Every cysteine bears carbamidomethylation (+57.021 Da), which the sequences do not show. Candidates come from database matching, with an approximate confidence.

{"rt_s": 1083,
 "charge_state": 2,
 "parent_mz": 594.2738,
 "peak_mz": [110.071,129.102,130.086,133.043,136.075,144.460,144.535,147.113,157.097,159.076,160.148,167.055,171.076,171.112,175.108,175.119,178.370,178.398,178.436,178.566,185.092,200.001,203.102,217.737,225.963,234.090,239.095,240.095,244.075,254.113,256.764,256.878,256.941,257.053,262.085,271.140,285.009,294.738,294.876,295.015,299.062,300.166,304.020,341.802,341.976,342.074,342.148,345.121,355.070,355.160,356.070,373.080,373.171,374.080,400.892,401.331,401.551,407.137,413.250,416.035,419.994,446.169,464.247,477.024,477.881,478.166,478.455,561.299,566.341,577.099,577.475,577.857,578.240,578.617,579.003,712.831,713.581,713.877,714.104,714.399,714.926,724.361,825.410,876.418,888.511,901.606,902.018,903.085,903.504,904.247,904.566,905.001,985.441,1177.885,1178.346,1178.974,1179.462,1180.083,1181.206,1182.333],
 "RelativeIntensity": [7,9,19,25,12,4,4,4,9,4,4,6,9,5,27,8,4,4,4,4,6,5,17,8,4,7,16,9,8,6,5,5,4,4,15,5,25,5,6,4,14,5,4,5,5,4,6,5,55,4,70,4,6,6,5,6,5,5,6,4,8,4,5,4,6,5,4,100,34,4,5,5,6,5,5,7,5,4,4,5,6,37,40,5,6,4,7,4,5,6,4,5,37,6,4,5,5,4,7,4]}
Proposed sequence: TTCTYPTTSR 0.99
PTMs: only the fixed ones | Chemical formula: C48H78N14O19S | Precursor error: +3.5 ppm | Matched intensity: 33% | Bond coverage: 6 of 9 | Measured neutral mass: 1186.533 Da | Order not fixed by the main ion series: T7-S9
Marked peaks: 561.30 -> y5 | 825.41 -> y7 | 724.36 -> y6 | 985.44 -> y8 | 175.11 -> a2 | 133.04 -> immonium C(cam) | 203.10 -> b2 | 136.08 -> immonium Y | 175.12 -> y1 | 185.09 -> b2-H2O | 345.12 -> b3-H2O | 464.25 -> y4 | 446.17 -> b4-H2O

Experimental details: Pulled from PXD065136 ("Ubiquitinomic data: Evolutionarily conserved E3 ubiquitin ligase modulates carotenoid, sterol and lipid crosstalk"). The sample analysed here came from Phaffia rhodozyma. The sample: strain: CBS 6938; material: cells; time: 12 h culture; extract: K-ε-GG ubiquitin remnant peptide enrichment. Proteins were cut into peptides with trypsin. The fragmentation method was HCD, and the measurements were made on Q Exactive HF-X.